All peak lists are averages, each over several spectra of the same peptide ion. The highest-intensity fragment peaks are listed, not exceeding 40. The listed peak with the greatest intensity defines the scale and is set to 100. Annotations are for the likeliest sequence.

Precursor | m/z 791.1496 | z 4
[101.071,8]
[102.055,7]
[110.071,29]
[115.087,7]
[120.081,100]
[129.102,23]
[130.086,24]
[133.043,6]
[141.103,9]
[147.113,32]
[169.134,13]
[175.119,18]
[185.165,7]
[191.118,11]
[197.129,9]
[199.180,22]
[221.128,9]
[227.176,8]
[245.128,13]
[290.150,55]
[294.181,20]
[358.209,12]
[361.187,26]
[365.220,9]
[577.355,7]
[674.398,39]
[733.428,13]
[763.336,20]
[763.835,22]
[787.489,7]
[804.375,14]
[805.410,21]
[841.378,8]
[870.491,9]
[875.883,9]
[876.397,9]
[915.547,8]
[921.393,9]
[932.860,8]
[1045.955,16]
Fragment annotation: 147.113: y1 +K; 294.181: y2 +F; 365.220: y3 +A; 733.428: y7; 870.491: y8 +H; 290.150: b3 +AAF; 361.187: b4 +A; 129.102: y1-H2O; 130.086: y1-NH3; 358.209: y7-H2O++; 115.087: a2; 169.134: internal PV-CO; 197.129: internal PV; 245.128: internal FP; 102.055: immonium E; 110.071: immonium H; 120.081: immonium F
Candidate peptides:
#1 AAFAFPAPVANVESDVGC(carb)LELFHGPTLAFK (60%)

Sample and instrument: Species of origin: Escherichia coli. Fragmentation used: HCD.